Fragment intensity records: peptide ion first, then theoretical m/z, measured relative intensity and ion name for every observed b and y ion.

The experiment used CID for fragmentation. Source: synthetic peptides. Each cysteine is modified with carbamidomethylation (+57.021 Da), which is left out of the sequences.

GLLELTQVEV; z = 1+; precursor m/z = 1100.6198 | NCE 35
346.20 <1> (y3)
413.24 <1> (b4)
474.26 <1> (y4)
526.32 <4> (b5)
575.30 <3> (y5)
627.37 <6> (b6)
688.39 <2> (y6)
755.43 <17> (b7)
817.43 <1> (y7)
854.50 <100> (b8)
930.51 <2> (y8)
983.54 <51> (b9)
1043.60 <1> (y9)

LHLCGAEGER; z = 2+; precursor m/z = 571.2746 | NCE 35
175.12 <1> (y1)
251.15 <49> (b2)
304.16 <1> (y2)
361.18 <6> (y3)
364.23 <27> (b3)
389.66 <1> (y7^2+)
391.19 <1> (b7^2+)
446.20 <1> (y8^2+)
484.22 <1> (b9^2+)
490.23 <4> (y4)
514.73 <42> (y9^2+)
524.26 <7> (b4)
561.26 <4> (y5)
581.29 <1> (b5)
618.28 <13> (y6)
652.32 <3> (b6)
778.31 <45> (y7)
781.37 <7> (b7)
838.39 <1> (b8)
891.40 <100> (y8)
967.43 <3> (b9)
1028.46 <1> (y9)

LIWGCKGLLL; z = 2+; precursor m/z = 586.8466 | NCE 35
227.18 <19> (b2)
245.19 <17> (y2)
272.20 <2> (y5^2+)
352.21 <1> (y6^2+)
358.27 <8> (y3)
408.22 <6> (b7^2+)
413.25 <7> (b3)
415.29 <3> (y4)
464.76 <27> (b8^2+)
470.28 <9> (b4)
473.76 <65> (y8^2+)
521.30 <100> (b9^2+)
530.30 <39> (y9^2+)
543.39 <12> (y5)
630.31 <5> (b5)
703.42 <5> (y6)
758.40 <2> (b6)
760.44 <11> (y7)
815.42 <7> (b7)
928.51 <32> (b8)
946.52 <39> (y8)
1041.59 <13> (b9)
1059.60 <1> (y9)

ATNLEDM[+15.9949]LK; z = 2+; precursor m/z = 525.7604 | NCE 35
147.11 <1> (y1)
173.09 <7> (b2)
260.20 <4> (y2)
261.63 <1> (y4^2+)
287.14 <15> (b3)
326.15 <1> (y5^2+)
382.70 <3> (y6^2+)
400.22 <27> (b4)
407.23 <12> (y3)
439.72 <52> (y7^2+)
490.24 <15> (y8^2+)
522.26 <1> (y4)
529.26 <1> (b5)
644.29 <5> (b6)
651.30 <100> (y5)
764.39 <35> (y6)
791.32 <3> (b7)
878.43 <58> (y7)
904.41 <8> (b8)
979.48 <1> (y8)

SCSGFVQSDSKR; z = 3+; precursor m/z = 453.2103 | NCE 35
152.11 <1> (y2^2+)
175.12 <3> (y1)
195.63 <18> (y3^2+)
248.07 <65> (b2)
253.14 <1> (y4^2+)
296.66 <5> (y5^2+)
303.21 <1> (y2)
335.10 <9> (b3)
360.69 <12> (y6^2+)
390.25 <5> (y3)
392.12 <2> (b4)
410.22 <26> (y7^2+)
483.75 <19> (y8^2+)
505.27 <4> (y4)
512.26 <100> (y9^2+)
539.19 <6> (b5)
555.78 <10> (y10^2+)
592.26 <17> (b11^2+)
592.30 <17> (y5)
635.80 <16> (y11^2+)
638.26 <3> (b6)
720.36 <7> (y6)
766.32 <1> (b7)
819.43 <1> (y7)
853.35 <1> (b8)
966.50 <1> (y8)
968.38 <1> (b9)
1055.41 <1> (b10)

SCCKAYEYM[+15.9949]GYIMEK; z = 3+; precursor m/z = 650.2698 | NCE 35
204.10 <2> (y3^2+)
248.07 <9> (b2)
276.16 <9> (y2)
342.18 <7> (y5^2+)
407.20 <17> (y3)
408.10 <10> (b3)
444.20 <20> (y7^2+)
450.17 <17> (b7^2+)
520.28 <31> (y4)
525.74 <55> (y8^2+)
531.70 <21> (b8^2+)
536.20 <26> (b4)
590.26 <18> (y9^2+)
605.22 <59> (b9^2+)
607.23 <23> (b5)
633.73 <77> (b10^2+)
671.79 <7> (y10^2+)
683.34 <23> (y5)
707.31 <5> (y11^2+)
715.26 <22> (b11^2+)
740.36 <67> (y6)
770.30 <10> (b6)
771.35 <29> (y12^2+)
771.81 <29> (b12^2+)
837.33 <12> (b13^2+)
851.37 <100> (y13^2+)
887.40 <40> (y7)
899.34 <35> (b7)
901.85 <12> (b14^2+)
931.39 <4> (y14^2+)
1050.46 <19> (y8)
1062.40 <12> (b8)
1209.44 <1> (b9)
1266.46 <1> (b10)
1342.57 <1> (y10)

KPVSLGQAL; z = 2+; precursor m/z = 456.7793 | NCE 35
132.10 <12> (y1)
203.14 <44> (y2)
226.15 <9> (b2)
291.68 <1> (b6^2+)
325.22 <53> (b3)
331.20 <3> (y3)
355.71 <8> (b7^2+)
388.22 <15> (y4)
391.23 <90> (b8^2+)
412.26 <18> (b4)
501.30 <13> (y5)
525.34 <34> (b5)
582.36 <11> (b6)
588.34 <37> (y6)
687.40 <9> (y7)
710.42 <96> (b7)
781.46 <100> (b8)
784.46 <1> (y8)

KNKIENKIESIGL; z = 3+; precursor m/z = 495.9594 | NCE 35
186.12 <1> (b3^2+)
189.12 <28> (y2)
243.15 <3> (b2)
302.21 <2> (y3)
307.19 <1> (b5^2+)
364.21 <1> (b6^2+)
371.24 <2> (b3)
380.23 <1> (y7^2+)
389.24 <3> (y4)
428.26 <4> (b7^2+)
437.26 <18> (y8^2+)
484.32 <22> (b4)
484.80 <22> (b8^2+)
501.78 <1> (y9^2+)
518.28 <1> (y5)
549.32 <20> (b9^2+)
558.32 <1> (y10^2+)
592.84 <15> (b10^2+)
613.37 <5> (b5)
622.37 <3> (y11^2+)
649.38 <81> (b11^2+)
677.89 <100> (b12^2+)
679.39 <18> (y12^2+)
727.41 <2> (b6)
759.46 <1> (y7)
855.50 <1> (b7)
873.50 <2> (y8)
968.59 <1> (b8)
1002.55 <1> (y9)
1097.63 <1> (b9)
1115.63 <1> (y10)

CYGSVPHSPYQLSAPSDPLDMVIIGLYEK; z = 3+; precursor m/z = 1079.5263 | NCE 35
324.10 <1> (b2)
381.12 <2> (b3)
401.17 <1> (b7^2+)
418.25 <1> (y7^2+)
439.22 <5> (y3)
444.69 <1> (b8^2+)
468.15 <2> (b4)
493.21 <1> (b9^2+)
533.30 <1> (y9^2+)
552.30 <4> (y4)
567.22 <2> (b5)
609.32 <24> (y5)
638.77 <2> (b11^2+)
647.36 <2> (y11^2+)
664.28 <1> (b6)
695.32 <10> (b12^2+)
695.89 <10> (y12^2+)
722.41 <18> (y6)
738.83 <3> (b13^2+)
753.40 <1> (y13^2+)
774.35 <14> (b14^2+)
801.33 <2> (b7)
822.88 <2> (b15^2+)
835.49 <20> (y7)
845.44 <100> (y15^2+)
880.96 <15> (y16^2+)
888.37 <2> (b8)
923.91 <21> (b17^2+)
934.56 <11> (y8)
972.43 <4> (b18^2+)
985.42 <3> (b9)
1028.98 <3> (b19^2+)
1065.60 <12> (y9)
1086.49 <1> (b20^2+)
1126.58 <4> (y20^2+)
1148.48 <5> (b10)
1152.01 <4> (b21^2+)
1180.63 <10> (y10)
1201.54 <16> (b22^2+)
1218.62 <3> (y22^2+)
1258.09 <19> (b23^2+)
1276.54 <8> (b11)
1293.71 <5> (y11)
1314.63 <21> (b24^2+)
1335.68 <24> (y24^2+)
1343.14 <4> (b25^2+)
1385.21 <6> (y25^2+)
1389.63 <9> (b12)
1390.77 <52> (y12)
1399.68 <4> (b26^2+)
1428.73 <5> (y26^2+)
1457.24 <7> (y27^2+)
1476.66 <9> (b13)
1505.79 <9> (y13)
1538.77 <1> (y28^2+)
1545.73 <4> (b28^2+)
1547.69 <45> (b14)
1592.82 <4> (y14)
1644.75 <2> (b15)
1689.88 <59> (y15)
1731.78 <1> (b16)
1760.91 <4> (y16)
1846.81 <2> (b17)
1847.95 <7> (y17)
1961.03 <1> (y18)